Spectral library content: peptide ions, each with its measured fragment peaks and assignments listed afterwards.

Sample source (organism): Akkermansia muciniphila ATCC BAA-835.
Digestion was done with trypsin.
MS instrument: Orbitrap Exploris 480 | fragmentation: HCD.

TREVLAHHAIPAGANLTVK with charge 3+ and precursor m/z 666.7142
101.071 56
110.071 519 immonium H
129.102 151 y1-H2O
130.086 58 y1-NH3
147.113 130 y1
167.081 52
185.092 106
209.104 95 AH internal
233.096 303
242.150 121
243.080 57
261.090 390
303.214 155
322.189 60 LAH internal
356.158 83
357.176 54
374.173 72
402.283 70
404.228 56 b7^2+
435.757 53 y9^2+
458.759 206
471.756 108
472.757 550 b8^2+
480.267 132
494.280 84
508.275 999 b9^2+
515.368 54
519.291 56
524.283 63 PAGANL internal
536.809 459
550.819 153
564.818 430 b10^2+
596.351 68 y12^2+
596.844 57
602.329 118
602.418 48
607.320 52
634.860 94
648.846 49
649.339 158
649.831 53
657.846 719
658.839 88
670.390 113 b6
702.420 50 y7
703.386 46
712.893 60 b14^2+
716.443 276
769.912 193 b15^2+
779.456 81 a7
807.448 625 b7
814.443 100
831.468 624
867.979 60 b17-H2O^2+
868.475 74 b17-H2O^2+ isotope
870.506 864 y9
942.504 148
944.487 79
959.528 573
983.590 165 y10
1054.624 128 y11
1058.518 54
1072.611 329
1128.628 89 b10
How sure: firm, 99%